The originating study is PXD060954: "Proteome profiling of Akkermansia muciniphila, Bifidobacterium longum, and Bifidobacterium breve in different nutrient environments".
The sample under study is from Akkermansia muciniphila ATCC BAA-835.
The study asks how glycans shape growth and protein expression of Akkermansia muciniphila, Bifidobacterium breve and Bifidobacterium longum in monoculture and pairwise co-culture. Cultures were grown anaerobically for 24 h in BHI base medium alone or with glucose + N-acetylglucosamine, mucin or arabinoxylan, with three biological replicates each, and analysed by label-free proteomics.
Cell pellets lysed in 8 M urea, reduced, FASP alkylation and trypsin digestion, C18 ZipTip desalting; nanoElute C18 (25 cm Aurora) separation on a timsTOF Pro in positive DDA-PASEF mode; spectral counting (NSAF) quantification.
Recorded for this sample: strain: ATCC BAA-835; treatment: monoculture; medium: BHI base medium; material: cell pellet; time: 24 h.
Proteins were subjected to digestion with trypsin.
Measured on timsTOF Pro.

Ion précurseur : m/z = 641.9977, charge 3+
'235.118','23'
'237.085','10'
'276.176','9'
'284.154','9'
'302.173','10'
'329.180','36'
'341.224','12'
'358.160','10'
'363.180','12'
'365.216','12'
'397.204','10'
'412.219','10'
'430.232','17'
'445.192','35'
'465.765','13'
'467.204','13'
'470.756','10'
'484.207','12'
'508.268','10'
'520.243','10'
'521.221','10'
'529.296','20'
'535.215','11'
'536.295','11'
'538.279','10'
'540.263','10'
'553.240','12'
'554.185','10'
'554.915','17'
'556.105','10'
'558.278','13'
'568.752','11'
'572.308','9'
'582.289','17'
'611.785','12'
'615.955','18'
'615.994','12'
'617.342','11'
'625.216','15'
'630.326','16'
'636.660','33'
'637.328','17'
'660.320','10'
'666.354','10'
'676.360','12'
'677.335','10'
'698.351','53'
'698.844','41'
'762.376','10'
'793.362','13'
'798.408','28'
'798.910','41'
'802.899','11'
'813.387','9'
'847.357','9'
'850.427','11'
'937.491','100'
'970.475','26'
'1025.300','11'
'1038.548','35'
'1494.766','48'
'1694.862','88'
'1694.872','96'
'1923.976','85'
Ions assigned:
  937.491 y9
  1038.548 y10
  698.351 y13++
  1494.766 y14
  798.408 y15++
  1694.872 y16
  329.180 b3
  430.232 b4
  529.296 b5
  666.354 y13-CH4SO++
  412.219 b4-H2O
  970.475 b9-NH3
  1923.976 precursor
  358.160 DEI internal
  445.192 TVDE internal
  798.910 y15++ isotope
Proposed peptides:
* TQVTVDEITPPHALM[Oxidation]AGK 90%
Mods: oxidation on M15
Elemental formula: C83H138N22O28S
Bonds covered: 6 of 17
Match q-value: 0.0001
Taxon: Akkermansia muciniphila
Precursor neutral mass: 1922.971 Da